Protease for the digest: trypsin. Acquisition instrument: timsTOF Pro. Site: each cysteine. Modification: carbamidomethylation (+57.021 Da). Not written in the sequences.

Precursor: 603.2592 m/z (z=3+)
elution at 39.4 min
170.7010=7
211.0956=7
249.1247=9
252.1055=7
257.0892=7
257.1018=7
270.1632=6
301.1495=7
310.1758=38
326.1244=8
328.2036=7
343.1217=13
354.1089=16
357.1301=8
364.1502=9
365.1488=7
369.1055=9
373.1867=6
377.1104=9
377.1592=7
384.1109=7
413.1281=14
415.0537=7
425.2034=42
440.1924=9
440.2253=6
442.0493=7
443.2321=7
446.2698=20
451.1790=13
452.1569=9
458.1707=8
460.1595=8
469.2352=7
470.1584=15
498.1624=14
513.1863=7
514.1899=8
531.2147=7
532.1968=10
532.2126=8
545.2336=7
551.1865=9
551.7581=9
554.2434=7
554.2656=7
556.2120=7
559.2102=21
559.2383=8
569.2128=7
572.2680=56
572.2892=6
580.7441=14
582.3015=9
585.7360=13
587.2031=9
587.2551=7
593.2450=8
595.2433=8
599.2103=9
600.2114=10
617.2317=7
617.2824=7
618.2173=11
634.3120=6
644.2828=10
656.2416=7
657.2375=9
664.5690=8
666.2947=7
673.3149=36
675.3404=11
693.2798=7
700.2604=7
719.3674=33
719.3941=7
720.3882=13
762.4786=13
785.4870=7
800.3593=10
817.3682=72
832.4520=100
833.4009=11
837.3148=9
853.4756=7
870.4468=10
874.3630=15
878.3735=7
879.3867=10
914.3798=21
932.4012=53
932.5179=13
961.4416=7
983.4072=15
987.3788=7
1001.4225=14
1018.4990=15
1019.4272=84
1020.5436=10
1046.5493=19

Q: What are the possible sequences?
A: EGVWMWSDGSTFDYK [0.99]

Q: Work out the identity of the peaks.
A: [(310.18, "y(2)"), (364.15, "internal TFD"), (425.20, "y(3)"), (451.18, "internal STFD"), (554.27, "y(4)-H2O"), (572.27, "y(4)"), (673.31, "y(5)"), (817.37, "y(7)"), (914.38, "y(8)-H2O"), (932.40, "y(8)"), (1001.42, "y(9)-H2O"), (1019.43, "y(9)")]

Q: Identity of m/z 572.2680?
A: m/z 572.2680 corresponds to y(4), i.e. the last 4 residues (FDYK), charge 1+.

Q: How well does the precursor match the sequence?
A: We calculate m/z 603.2593, so the error is -0.1 ppm.